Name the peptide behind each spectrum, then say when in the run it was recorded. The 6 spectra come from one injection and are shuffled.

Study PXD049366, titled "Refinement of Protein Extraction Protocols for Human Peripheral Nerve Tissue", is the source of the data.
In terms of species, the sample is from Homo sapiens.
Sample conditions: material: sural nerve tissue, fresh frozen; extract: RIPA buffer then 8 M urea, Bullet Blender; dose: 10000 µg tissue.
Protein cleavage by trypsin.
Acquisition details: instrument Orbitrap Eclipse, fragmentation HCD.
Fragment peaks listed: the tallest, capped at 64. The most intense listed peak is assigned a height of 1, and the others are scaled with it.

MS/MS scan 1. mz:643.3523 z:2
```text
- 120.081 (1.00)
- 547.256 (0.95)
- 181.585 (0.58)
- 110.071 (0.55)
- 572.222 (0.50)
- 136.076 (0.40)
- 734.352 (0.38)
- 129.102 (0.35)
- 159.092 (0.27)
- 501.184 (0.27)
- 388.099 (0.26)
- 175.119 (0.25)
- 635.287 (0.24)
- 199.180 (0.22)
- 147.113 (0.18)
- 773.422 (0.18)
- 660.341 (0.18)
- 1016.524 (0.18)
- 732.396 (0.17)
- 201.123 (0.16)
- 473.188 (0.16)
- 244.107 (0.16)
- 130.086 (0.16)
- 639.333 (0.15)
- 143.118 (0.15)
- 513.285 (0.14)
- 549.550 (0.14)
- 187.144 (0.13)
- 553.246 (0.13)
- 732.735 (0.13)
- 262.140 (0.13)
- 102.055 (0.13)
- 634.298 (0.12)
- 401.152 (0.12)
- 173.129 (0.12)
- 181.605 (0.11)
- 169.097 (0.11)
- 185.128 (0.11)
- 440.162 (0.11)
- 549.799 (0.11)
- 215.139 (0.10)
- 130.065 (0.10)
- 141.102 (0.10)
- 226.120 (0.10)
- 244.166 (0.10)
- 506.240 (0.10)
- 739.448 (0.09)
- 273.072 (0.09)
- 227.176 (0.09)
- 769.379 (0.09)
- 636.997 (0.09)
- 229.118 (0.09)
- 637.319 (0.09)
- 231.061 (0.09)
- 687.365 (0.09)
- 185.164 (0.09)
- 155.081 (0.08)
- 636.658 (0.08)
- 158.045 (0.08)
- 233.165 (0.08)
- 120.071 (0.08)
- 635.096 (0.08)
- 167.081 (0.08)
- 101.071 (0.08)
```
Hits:
#1 VGIGWLIPGMDK (confidence 99%)
Explained peaks:
547.256 y5
129.102 a2
159.092 imm W
147.113 y1
773.422 y7
660.341 y6
1016.524 y9
130.086 y1-NH3
513.285 b5
262.140 y2
739.448 b7
tR = 117.9 min

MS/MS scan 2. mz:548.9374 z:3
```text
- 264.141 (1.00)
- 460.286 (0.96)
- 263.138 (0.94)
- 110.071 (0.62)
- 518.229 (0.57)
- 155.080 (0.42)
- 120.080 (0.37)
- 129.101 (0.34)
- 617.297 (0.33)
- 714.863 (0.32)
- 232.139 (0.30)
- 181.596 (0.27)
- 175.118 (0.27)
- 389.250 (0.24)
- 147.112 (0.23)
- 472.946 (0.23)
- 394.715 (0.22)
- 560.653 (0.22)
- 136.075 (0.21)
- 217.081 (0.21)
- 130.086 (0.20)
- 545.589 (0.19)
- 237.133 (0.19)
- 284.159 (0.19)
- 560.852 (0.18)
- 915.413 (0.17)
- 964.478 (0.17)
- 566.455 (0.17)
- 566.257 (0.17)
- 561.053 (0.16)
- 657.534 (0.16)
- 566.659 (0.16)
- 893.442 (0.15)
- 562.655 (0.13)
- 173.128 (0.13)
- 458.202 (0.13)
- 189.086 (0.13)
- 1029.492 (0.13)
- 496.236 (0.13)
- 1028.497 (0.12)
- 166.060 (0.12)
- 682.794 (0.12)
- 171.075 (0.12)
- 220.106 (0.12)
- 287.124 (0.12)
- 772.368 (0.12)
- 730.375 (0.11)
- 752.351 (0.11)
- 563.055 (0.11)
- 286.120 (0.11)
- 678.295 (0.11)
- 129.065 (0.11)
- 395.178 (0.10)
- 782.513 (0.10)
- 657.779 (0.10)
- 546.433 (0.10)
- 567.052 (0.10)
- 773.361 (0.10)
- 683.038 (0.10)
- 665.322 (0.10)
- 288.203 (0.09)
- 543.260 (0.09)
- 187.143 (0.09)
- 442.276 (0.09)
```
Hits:
#1 TDVDLHAYIVGNDGR (confidence 99%)
Explained peaks:
110.071 imm H
518.229 y5
617.297 y6
714.863 y13 2+
232.139 y2
175.118 y1
136.075 imm Y
217.081 b2
915.413 b8
964.478 y9
893.442 y8
189.086 a2
1029.492 b9 M+1
1028.497 b9
772.368 y14 2+
730.375 y7
752.351 b7
665.322 y12 2+
543.260 precursor-NH3 3+
tR = 77.0 min

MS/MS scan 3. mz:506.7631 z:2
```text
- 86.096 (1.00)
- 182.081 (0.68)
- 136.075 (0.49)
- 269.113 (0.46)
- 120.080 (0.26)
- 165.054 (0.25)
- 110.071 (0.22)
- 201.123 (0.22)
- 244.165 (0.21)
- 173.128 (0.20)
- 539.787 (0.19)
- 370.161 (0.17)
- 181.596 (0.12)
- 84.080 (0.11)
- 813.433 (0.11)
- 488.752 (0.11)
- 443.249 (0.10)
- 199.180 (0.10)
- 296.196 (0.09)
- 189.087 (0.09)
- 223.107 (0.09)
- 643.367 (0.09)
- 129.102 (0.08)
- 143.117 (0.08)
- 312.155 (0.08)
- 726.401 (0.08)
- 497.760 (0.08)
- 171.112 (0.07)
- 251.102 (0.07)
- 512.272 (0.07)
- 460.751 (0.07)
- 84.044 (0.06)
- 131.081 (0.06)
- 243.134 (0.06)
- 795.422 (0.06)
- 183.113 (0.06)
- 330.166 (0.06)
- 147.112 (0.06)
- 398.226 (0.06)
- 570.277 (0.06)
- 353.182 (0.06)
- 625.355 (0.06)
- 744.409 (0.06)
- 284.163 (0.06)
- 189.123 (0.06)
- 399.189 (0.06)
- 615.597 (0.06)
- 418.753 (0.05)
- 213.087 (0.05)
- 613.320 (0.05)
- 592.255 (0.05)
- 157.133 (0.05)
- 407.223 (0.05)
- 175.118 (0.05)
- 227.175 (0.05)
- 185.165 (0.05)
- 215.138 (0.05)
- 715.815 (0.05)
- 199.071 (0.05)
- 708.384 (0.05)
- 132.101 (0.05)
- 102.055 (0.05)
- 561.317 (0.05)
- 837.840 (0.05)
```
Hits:
#1 LSLESLTSY (confidence 99%)
Explained peaks:
86.096 imm L/I
182.081 y1
136.075 imm Y
269.113 y2
201.123 b2
173.128 a2
370.161 y3
813.433 b8-H2O
443.249 b4
296.196 b3-H2O
189.087 internal TS
643.367 b6
312.155 internal SLE-H2O
726.401 b7-H2O
497.760 precursor-H2O 2+
251.102 y2-H2O
512.272 b5-H2O
84.044 imm E-H2O
243.134 internal LE
183.113 b2-H2O
330.166 internal SLE
570.277 y5
625.355 b6-H2O
744.409 b7
215.138 internal LT
102.055 imm E
tR = 112.5 min

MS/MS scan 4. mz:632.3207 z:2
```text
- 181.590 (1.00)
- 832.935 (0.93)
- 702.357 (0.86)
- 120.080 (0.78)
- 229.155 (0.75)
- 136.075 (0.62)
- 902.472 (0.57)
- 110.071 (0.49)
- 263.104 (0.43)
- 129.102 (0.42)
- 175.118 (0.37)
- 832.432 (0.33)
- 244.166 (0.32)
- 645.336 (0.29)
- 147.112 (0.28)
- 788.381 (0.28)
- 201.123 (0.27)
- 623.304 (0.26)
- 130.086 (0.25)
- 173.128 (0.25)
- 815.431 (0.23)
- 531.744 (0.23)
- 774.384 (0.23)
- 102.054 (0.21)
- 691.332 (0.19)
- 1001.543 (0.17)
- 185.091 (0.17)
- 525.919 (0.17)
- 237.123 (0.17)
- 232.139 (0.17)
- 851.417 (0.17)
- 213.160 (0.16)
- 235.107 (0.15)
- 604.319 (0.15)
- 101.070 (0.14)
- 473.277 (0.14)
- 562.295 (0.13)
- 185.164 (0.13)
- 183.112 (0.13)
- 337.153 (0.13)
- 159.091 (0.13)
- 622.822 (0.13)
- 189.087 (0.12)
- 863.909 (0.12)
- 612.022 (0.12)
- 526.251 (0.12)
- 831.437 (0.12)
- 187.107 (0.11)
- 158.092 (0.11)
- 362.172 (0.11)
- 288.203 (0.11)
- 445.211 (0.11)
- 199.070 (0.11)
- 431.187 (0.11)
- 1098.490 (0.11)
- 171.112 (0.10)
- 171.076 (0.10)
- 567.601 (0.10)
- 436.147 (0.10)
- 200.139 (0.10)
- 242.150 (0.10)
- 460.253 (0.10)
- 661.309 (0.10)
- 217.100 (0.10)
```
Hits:
#1 FDVSIGGQEVGR (confidence 99%)
Explained peaks:
702.357 y7
120.080 imm F
902.472 y9
263.104 b2
175.118 y1
645.336 y6
815.431 y8
102.054 imm E
1001.543 y10
232.139 y2
235.107 a2
101.070 imm Q
562.295 b5
158.092 y1-NH3
362.172 b3
431.187 b4-H2O
460.253 y4
tR = 78.1 min

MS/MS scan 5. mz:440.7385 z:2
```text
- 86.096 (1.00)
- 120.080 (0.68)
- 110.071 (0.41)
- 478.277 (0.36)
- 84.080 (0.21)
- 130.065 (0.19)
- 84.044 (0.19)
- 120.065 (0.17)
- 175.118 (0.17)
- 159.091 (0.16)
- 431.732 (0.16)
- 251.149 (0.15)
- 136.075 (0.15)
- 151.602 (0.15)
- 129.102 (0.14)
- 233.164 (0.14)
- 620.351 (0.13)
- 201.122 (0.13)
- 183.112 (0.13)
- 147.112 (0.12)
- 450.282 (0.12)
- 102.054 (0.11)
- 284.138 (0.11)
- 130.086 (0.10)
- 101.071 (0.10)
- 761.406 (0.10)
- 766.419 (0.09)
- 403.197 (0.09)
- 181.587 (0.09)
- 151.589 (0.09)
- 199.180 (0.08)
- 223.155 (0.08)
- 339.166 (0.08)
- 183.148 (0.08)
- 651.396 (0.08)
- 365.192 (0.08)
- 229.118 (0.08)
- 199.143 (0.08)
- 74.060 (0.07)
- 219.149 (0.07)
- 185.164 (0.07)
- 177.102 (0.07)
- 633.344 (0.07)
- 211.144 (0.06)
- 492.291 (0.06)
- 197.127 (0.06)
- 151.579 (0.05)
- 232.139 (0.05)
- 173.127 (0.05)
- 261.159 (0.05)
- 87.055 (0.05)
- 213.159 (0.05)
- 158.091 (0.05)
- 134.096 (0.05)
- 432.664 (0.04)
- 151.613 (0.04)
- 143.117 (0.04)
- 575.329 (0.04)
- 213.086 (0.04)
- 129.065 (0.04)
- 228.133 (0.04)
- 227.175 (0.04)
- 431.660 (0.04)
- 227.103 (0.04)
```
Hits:
#1 HLGGIPWT (confidence 95%)
Explained peaks:
86.096 imm L/I
110.071 imm H
478.277 b5
120.065 y1
159.091 imm W
431.732 precursor-H2O 2+
251.149 b2
450.282 a5
102.054 y1-H2O
761.406 b7
403.197 y3
223.155 a2
365.192 b4
74.060 imm T
575.329 b6
228.133 internal LGG
tR = 83.8 min

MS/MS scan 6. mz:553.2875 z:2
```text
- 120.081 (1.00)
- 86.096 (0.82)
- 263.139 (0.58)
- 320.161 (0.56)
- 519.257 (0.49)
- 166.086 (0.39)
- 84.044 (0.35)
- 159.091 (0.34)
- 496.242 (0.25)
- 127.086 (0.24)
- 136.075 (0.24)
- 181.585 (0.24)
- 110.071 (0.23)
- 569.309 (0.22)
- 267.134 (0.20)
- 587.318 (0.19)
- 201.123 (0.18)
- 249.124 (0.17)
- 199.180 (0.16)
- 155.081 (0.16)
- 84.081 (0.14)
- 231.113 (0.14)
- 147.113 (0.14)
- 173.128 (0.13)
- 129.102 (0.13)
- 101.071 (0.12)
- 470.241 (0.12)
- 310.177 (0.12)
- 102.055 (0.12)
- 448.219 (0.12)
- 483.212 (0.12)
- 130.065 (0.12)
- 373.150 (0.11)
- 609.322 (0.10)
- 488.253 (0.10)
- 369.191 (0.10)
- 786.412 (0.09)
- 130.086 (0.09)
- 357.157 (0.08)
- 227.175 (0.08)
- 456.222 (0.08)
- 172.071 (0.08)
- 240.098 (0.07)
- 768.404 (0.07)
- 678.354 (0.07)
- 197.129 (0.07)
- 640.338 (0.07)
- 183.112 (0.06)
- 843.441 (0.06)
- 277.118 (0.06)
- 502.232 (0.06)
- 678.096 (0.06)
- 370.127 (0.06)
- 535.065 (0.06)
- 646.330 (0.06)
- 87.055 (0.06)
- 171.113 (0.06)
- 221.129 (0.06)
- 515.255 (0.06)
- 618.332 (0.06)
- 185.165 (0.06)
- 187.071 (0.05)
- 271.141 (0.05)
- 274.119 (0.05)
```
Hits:
#1 LSWTVAQGPF (confidence 99%)
Explained peaks:
120.081 imm F
86.096 imm L/I
263.139 y2
320.161 y3
519.257 y5
166.086 y1
84.044 imm Q-NH3
159.091 imm W
127.086 internal GP-CO
569.309 b5-H2O
587.318 b5
201.123 b2
155.081 internal GP
173.128 a2
101.071 imm Q
470.241 b4-H2O
448.219 y4
488.253 b4
369.191 b3-H2O
786.412 b7
768.404 b7-H2O
640.338 b6-H2O
183.112 b2-H2O
843.441 b8
502.232 y5-NH3
171.113 internal VA
618.332 y6
274.119 internal SW
tR = 117.1 min